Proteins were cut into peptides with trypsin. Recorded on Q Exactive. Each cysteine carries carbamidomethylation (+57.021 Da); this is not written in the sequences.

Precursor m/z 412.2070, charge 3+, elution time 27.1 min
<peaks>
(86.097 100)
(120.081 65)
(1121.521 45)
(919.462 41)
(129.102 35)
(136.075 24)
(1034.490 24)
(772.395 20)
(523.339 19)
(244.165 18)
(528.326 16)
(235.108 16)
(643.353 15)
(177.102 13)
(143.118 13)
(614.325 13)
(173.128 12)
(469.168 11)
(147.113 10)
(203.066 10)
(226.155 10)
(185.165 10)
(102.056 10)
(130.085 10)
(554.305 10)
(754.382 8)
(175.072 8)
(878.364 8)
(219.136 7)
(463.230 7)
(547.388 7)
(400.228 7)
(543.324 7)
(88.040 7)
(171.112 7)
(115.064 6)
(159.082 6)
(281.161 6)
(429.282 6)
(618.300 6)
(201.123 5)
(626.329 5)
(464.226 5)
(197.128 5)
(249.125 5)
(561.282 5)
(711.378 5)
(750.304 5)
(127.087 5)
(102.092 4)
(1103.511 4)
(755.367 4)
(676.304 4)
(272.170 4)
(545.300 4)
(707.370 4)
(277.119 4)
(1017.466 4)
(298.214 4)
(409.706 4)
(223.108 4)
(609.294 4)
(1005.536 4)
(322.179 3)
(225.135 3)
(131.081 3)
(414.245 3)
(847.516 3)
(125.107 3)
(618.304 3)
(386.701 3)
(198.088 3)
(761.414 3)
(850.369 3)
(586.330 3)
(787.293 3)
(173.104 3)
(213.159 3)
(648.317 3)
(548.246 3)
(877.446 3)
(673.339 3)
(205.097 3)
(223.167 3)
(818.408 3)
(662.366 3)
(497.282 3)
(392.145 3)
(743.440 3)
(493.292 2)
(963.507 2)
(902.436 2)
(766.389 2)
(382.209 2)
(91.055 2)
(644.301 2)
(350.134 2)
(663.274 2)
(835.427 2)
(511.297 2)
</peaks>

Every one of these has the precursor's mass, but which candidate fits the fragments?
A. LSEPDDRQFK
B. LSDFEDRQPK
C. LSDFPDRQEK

B, sequence LSDFEDRQPK. Match counts for b and y ions: 4 for A, 11 for B and 7 for C.

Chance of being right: 0.99
Annotation: 86.097 [imm L/I], 120.081 [imm F], 1121.521 [y9], 919.462 [y7], 129.102 [y1-H2O], 1034.490 [y8], 772.395 [y6], 244.165 [y2], 528.326 [y4], 643.353 [y5], 173.128 [a2], 147.113 [y1], 203.066 [int(SD)], 226.155 [y2-H2O], 102.056 [imm E], 130.085 [y1-NH3], 754.382 [y6-H2O], 175.072 [int(SD-CO)], 88.040 [imm D], 201.123 [b2], 626.329 [y5-NH3], 249.125 [int(FE-CO)], 1103.511 [y9-H2O], 755.367 [y6-NH3], 277.119 [int(FE)], 1017.466 [y8-NH3], 322.179 [y5 2+], 386.701 [y6 2+], 548.246 [int(FEDR)], 392.145 [int(DFE)], 902.436 [y7-NH3], 350.134 [int(SDF)], 511.297 [y4-NH3]